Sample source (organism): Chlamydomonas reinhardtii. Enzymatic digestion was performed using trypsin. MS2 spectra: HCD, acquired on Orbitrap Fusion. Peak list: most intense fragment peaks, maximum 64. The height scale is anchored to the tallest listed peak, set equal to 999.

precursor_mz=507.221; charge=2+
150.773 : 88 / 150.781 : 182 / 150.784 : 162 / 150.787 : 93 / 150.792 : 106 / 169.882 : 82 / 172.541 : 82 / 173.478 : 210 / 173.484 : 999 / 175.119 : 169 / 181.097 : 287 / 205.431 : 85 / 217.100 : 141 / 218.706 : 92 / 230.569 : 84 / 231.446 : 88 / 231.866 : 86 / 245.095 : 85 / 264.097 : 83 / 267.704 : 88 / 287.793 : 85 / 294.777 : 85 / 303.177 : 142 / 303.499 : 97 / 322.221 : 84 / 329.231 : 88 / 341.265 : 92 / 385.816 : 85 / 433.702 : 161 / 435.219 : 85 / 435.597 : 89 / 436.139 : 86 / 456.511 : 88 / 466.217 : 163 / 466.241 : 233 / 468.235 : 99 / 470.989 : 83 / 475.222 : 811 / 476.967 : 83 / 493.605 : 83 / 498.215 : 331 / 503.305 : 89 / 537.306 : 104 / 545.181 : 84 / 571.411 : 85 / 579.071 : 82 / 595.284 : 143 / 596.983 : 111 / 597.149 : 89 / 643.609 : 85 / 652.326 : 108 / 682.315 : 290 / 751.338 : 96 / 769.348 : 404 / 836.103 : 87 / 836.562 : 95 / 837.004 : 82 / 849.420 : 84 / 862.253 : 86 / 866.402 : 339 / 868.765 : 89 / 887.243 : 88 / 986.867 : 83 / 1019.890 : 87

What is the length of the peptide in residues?
Peptide length = 8 residues.

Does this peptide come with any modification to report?
Reportable modification: yes; oxidation on M1.

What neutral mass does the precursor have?
By the relation M = (m/z − 1.00728) × 2, M is 1012.427 Da.

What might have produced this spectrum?
M(ox)PSSEYQR 99%

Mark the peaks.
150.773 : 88 [n/a] / 150.781 : 182 [n/a] / 150.784 : 162 [n/a] / 150.787 : 93 [n/a] / 150.792 : 106 [n/a] / 169.882 : 82 [n/a] / 172.541 : 82 [n/a] / 173.478 : 210 [n/a] / 173.484 : 999 [n/a] / 175.119 : 169 [y1+] / 181.097 : 287 [b2-CH4SO+] / 205.431 : 85 [n/a] / 217.100 : 141 [a2+] / 218.706 : 92 [n/a] / 230.569 : 84 [n/a] / 231.446 : 88 [n/a] / 231.866 : 86 [n/a] / 245.095 : 85 [b2+] / 264.097 : 83 [n/a] / 267.704 : 88 [n/a] / 287.793 : 85 [n/a] / 294.777 : 85 [n/a] / 303.177 : 142 [y2+] / 303.499 : 97 [n/a] / 322.221 : 84 [n/a] / 329.231 : 88 [n/a] / 341.265 : 92 [n/a] / 385.816 : 85 [n/a] / 433.702 : 161 [y7++] / 435.219 : 85 [n/a] / 435.597 : 89 [n/a] / 436.139 : 86 [n/a] / 456.511 : 88 [n/a] / 466.217 : 163 [n/a] / 466.241 : 233 [y3+] / 468.235 : 99 [n/a] / 470.989 : 83 [n/a] / 475.222 : 811 [prec-CH4SO++] / 476.967 : 83 [n/a] / 493.605 : 83 [n/a] / 498.215 : 331 [prec-H2O++] / 503.305 : 89 [n/a] / 537.306 : 104 [n/a] / 545.181 : 84 [n/a] / 571.411 : 85 [n/a] / 579.071 : 82 [n/a] / 595.284 : 143 [y4+] / 596.983 : 111 [n/a] / 597.149 : 89 [n/a] / 643.609 : 85 [n/a] / 652.326 : 108 [n/a] / 682.315 : 290 [y5+] / 751.338 : 96 [y6-H2O+] / 769.348 : 404 [y6+] / 836.103 : 87 [n/a] / 836.562 : 95 [n/a] / 837.004 : 82 [n/a] / 849.420 : 84 [n/a] / 862.253 : 86 [n/a] / 866.402 : 339 [y7+] / 868.765 : 89 [n/a] / 887.243 : 88 [n/a] / 986.867 : 83 [n/a] / 1019.890 : 87 [n/a]

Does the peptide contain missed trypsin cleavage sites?
It has none.